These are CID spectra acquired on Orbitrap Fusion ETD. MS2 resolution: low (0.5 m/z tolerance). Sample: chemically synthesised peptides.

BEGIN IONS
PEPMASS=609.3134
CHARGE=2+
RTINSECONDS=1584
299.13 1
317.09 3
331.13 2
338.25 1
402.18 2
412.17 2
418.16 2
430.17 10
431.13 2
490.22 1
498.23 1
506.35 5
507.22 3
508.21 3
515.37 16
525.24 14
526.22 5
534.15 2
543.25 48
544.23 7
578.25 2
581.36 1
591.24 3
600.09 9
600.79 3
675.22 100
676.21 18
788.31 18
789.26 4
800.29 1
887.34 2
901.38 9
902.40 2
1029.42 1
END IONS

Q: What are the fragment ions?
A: 317.09: b3 | 331.13: y3 | 412.17: b4-H2O | 418.16: y4 | 430.17: b4 | 431.13: b4+i | 506.35: y9-H2O^2 | 515.37: y9^2 | 525.24: b5-H2O | 543.25: b5 | 544.23: b5+i | 578.25: y5 | 600.09: p-H2O^2 | 675.22: y6 | 676.21: y6+i | 788.31: y7 | 789.26: y7+i | 800.29: b7 | 887.34: b8 | 901.38: y8 | 902.40: y8+i

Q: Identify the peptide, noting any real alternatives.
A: TSQLLPC(+57.02)SPSK
Confidence: 0.99
Next best: none close

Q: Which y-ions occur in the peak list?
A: y3, y4, y5, y6, y7, y8 and y9.